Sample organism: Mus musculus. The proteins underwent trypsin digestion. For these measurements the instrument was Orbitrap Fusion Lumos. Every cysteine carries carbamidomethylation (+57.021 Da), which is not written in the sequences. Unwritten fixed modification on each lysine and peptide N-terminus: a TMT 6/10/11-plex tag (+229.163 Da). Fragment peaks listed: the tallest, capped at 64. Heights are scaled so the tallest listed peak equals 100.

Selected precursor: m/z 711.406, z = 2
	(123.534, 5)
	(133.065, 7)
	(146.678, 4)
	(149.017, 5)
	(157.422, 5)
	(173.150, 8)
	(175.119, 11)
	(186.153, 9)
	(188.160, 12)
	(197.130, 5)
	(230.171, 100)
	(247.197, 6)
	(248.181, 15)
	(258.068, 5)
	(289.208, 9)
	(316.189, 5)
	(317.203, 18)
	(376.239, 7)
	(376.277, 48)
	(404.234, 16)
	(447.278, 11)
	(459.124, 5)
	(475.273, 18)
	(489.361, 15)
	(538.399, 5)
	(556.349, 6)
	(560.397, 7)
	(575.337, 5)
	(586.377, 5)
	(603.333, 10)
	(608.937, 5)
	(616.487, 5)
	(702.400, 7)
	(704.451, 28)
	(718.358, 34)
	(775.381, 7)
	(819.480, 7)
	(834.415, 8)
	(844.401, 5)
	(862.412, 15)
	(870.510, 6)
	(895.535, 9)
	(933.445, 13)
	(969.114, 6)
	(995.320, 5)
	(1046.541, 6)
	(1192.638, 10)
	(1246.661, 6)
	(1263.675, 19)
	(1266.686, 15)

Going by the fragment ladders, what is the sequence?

Neutral precursor mass: 1420.797 Da, from m/z 711.406 at charge 2+.

y ions: C-terminus first, starting mass water plus a proton (19.018):
y1 376.277: +357.259 = K(+229.16)
y2 489.361: +113.084 = L/I
y3 560.397: +71.036 = A
y5 704.451: +144.054 = perhaps G + S (order unknown)
y6 819.480: +115.029 = maybe D
Last y ion to whole peptide (MH+): 602.32 = residues left unassigned

b series, read from the N-terminus, starting from a proton (1.007):
b1 317.203: +316.196 = S with the terminal +229.16
b2 404.234: +87.031 = S
b3 475.273: +71.039 = A
b4 603.333: +128.060 = Q
b5 718.358: +115.025 = maybe D
b6 775.381: +57.023 = G
b7 862.412: +87.031 = S
b8 933.445: +71.033 = A
b9 1046.541: +113.096 = L/I
Subtract the last b ion from the whole peptide (MH+, less water): 357.25 = K(+229.16)

Sequence with mass gaps: SSAQ{115.025}GSALK. Read L as L or I.

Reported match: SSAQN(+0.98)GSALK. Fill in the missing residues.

- N(+0.98): calculated 115.027, observed 115.025
The whole peptide comes to 1420.793 Da, against 1420.797 measured.

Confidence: 99%
Interpreted peaks:
376.28	y1
489.36	y2
560.40	y3
704.45	y5
819.48	y6
317.20	b1
404.23	b2
475.27	b3
603.33	b4
718.36	b5
775.38	b6
862.41	b7
933.45	b8
1046.54	b9
844.40	b7-H2O
289.21	a1
376.24	a2
447.28	a3
575.34	a4
834.42	a7
702.40	parent-H2O^2
230.17	cleaved tag